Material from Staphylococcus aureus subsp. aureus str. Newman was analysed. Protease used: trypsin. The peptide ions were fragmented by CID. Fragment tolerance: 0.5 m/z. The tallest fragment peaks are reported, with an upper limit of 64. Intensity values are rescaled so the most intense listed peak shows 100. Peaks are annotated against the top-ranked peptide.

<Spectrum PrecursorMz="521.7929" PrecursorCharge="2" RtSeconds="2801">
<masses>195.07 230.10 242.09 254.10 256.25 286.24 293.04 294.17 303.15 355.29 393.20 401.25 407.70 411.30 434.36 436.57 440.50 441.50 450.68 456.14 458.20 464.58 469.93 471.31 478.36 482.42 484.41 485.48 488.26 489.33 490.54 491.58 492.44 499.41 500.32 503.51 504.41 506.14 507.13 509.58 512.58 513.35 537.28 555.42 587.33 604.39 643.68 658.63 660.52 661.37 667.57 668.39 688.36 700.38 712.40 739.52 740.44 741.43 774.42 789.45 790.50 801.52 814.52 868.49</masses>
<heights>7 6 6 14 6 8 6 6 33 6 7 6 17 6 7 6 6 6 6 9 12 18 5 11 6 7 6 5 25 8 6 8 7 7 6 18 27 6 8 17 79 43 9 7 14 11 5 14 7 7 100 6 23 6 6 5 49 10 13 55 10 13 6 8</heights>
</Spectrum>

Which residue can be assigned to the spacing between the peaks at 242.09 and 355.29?
With a residue mass of 113.08, leucine or isoleucine (L/I) matches the gap of 113.20.

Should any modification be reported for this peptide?
Yes. On the peptide: a heavy SILAC label on R10.

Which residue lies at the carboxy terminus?
Arginine, R.

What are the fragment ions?
b3 242.09, y2 286.24, b4 355.29, y3 401.25, y4-NH3 471.31, y4 488.26, y4 iso1 489.33, prec-H2O(2+) 512.58, b6-H2O 537.28, b6 555.42, y5 587.33, y6 688.36, y7 801.52

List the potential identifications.
AAVLTVSDTR[Label:13C(6)15N(4)] (firm)

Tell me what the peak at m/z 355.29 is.
m/z 355.29 corresponds to b4, i.e. the first 4 residues (AAVL), charge 1+.